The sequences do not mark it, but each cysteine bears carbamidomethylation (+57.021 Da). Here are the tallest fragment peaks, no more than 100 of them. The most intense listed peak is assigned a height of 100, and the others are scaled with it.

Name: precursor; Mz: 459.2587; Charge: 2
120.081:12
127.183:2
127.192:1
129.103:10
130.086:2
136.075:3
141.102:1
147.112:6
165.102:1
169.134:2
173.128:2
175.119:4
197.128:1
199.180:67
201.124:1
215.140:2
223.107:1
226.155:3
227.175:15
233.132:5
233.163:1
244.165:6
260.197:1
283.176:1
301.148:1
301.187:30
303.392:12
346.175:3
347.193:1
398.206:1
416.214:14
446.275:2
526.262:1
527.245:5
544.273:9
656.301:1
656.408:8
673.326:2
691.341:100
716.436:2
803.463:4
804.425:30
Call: LLFQDGPK - 99%
Formula: C43H68N10O12 | Theoretical neutral mass: 916.5018 Da | Error: +1.1 ppm | Backbone bonds with an ion: 7 of 7 | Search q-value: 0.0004 | Measured neutral mass: 916.503 Da | Order not shown by the fragments: none
Matched peaks:
691.341 y6
199.180 a2
804.425 y7
301.187 y3
227.175 b2
416.214 y4
120.081 Imm-F
129.103 y1-H2O
544.273 y5
244.165 y2
147.112 y1
527.245 y5-NH3
226.155 y2-H2O
346.175 y6²⁺
673.326 y6-H2O
130.086 y1-NH3
526.262 y5-H2O
398.206 y4-H2O
283.176 y3-H2O

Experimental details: Proteolysis: trypsin. The peptide ions were fragmented by HCD.